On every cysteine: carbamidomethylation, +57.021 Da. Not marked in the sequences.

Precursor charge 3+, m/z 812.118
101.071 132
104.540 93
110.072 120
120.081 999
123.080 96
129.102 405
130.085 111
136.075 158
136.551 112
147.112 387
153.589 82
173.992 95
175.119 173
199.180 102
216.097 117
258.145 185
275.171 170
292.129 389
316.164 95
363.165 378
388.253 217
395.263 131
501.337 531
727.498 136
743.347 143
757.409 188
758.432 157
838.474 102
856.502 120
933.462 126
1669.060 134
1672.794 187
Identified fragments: 147.112 -> y(1) +K, 275.171 -> y(2) +Q, 388.253 -> y(3) +L, 501.337 -> y(4) +L, 727.498 -> y(6) +LI, 292.129 -> b(2) +QY, 363.165 -> b(3) +A, 129.102 -> y(1)-H2O, 130.085 -> y(1)-NH3, 258.145 -> y(2)-NH3, 838.474 -> b(8)-H2O, 101.071 -> a(1), 216.097 -> int(SQ), 395.263 -> int(APLL), 120.081 -> imm F, 136.075 -> imm Y
Hits:
1. QYAPLLAVFSSQGQSELILLQK selected as M+1, 90%
Formula: C112H181N27O33; Protein match: eIF5-mimic protein 1 (BZW2, Q9Y6E2); Observed mass: 2433.332 Da (M+1 peak); Stretches of unproven order: Q1-Y2, P4-E16

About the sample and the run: The biological source of the sample is Homo sapiens. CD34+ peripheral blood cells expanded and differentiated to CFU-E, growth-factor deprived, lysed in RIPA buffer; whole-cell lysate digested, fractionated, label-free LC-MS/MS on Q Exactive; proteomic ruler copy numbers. The sample: strain: primary erythroid progenitor (CFU-E) cells; material: whole cell lysate; clinical group: healthy donor; treatment: unstimulated, growth factor deprived; method: label-free LC-MS/MS, Q Exactive. Proteins were cut into peptides with trypsin. How were the ions fragmented? By HCD.